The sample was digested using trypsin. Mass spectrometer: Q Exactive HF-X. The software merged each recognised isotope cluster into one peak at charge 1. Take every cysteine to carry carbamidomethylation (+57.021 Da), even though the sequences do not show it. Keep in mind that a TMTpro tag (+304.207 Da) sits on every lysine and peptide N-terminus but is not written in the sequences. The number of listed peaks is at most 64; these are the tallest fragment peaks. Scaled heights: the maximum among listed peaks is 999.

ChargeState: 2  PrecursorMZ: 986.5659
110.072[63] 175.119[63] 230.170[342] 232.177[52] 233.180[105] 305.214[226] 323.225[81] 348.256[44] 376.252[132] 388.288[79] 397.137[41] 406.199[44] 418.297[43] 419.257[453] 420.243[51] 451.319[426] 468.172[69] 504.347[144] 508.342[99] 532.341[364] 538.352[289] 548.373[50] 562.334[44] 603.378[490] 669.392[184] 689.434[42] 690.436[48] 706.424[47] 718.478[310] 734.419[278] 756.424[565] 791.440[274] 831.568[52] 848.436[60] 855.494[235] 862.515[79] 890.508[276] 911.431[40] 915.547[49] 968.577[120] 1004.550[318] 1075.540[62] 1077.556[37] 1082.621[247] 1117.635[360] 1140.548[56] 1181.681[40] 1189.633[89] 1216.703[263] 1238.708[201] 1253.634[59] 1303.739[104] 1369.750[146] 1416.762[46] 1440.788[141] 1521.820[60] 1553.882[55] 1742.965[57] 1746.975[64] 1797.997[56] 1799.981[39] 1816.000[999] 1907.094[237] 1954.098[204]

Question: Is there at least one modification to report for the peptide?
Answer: No.

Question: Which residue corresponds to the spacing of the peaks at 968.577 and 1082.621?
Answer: The gap comes to 114.044. The residue that fits is asparagine (N), residue mass 114.043.

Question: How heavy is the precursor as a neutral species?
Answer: Neutral mass: 1971.117 Da; formula: (m/z − 1.00728) × 2.

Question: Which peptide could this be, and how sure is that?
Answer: NIAMGVNLVSMSK [very high, 99%]

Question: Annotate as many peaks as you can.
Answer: intact tag (305.214) | b1 (419.257) | y1 (451.319) | a2 (504.347) | b2 (532.341) | y2 (538.352) | b3 (603.378) | y3 (669.392) | a4 (706.424) | b4 (734.419) | y4 (756.424) | b5 (791.440) | y5 (855.494) | a6 (862.515) | b6 (890.508) | y6 (968.577) | b7 (1004.550) | y7 (1082.621) | b8 (1117.635) | y8 (1181.681) | b9 (1216.703) | y9 (1238.708) | b10 (1303.739) | y10 (1369.750) | b11-18 (1416.762) | y11 (1440.788) | b12 (1521.820) | y12 (1553.882)

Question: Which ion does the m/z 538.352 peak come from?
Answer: The peak at m/z 538.352 is y2: the last 2 residues (SK), charge 1+.

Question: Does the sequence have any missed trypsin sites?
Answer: No site was missed.

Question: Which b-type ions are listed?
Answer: b1, b2, b3, b4, b5, b6, b7, b8, b9, b10 and b12.

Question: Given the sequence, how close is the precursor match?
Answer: The expected m/z is 986.5644, making the error +1.5 ppm.